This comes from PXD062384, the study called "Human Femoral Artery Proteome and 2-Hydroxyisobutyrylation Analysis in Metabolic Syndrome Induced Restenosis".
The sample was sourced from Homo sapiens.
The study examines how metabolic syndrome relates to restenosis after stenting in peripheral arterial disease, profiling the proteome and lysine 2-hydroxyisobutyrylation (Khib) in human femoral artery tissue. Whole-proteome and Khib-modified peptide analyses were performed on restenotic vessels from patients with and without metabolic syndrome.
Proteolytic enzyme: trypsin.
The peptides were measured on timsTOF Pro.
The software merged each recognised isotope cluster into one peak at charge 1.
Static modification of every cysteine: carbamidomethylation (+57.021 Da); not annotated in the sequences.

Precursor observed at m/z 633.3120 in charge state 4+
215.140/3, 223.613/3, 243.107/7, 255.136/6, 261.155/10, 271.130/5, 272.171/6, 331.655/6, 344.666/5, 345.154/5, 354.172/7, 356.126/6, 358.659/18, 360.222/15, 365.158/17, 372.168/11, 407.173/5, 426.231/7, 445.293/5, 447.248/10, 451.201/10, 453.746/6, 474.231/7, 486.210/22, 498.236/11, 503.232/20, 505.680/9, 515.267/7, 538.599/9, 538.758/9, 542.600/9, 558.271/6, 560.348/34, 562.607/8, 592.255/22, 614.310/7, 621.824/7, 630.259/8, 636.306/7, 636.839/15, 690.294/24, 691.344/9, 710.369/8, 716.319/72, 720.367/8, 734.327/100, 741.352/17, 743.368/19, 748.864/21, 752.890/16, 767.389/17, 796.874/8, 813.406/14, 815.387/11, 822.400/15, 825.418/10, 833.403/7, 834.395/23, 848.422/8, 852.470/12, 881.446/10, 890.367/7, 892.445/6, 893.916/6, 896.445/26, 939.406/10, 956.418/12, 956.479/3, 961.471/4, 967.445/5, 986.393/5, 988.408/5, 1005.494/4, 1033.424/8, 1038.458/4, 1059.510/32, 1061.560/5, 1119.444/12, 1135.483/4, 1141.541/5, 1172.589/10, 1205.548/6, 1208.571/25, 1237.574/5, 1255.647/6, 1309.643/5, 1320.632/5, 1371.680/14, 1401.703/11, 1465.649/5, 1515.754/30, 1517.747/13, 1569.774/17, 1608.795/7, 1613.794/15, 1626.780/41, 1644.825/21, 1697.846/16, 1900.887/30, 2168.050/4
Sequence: AHYGGFTVQNEANK[+162.0528]YQISVNK
Reliability: high, 85%
Formula: C111H168N30O38 | Theoretical neutral mass: 2529.2136 Da | Precursor mass error: +2.1 ppm | Explained intensity: 30% | Bonds covered: 11 of 20 | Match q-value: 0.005 | Source protein: Fibrinogen beta chain (FGB, P02675) | Protein positions: 354-374 | Species: Homo sapiens | Order not fixed by the main ion series: A1-Y3, F6-T7, N10-A12, N13-K14, Y15-Q16, N20-K21
Ion assignments: 261.155: y2; 360.222: y3; 447.248: y4; 560.348: y5; 426.231: y7^2; 1255.647: y9; 1569.774: y12; 1697.846: y13; 720.367: y18^3; 372.168: b3; 486.210: b5; 734.327: b7; 833.403: b8; 961.471: b9; 1309.643: y10-17; 716.319: b7-18; 358.659: b7-18^2; 815.387: b8-18